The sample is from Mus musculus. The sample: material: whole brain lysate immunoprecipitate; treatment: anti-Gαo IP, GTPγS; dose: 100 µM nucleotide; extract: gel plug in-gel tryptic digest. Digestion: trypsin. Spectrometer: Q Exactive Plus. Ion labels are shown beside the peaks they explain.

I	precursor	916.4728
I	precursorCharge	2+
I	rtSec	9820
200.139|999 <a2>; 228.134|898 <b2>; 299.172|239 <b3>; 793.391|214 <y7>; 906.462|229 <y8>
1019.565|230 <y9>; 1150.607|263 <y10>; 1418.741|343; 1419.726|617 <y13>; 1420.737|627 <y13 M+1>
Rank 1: NIANPTAMLLSATN(+0.98)MLR
Reliability: fair
Not ruled out: none in contention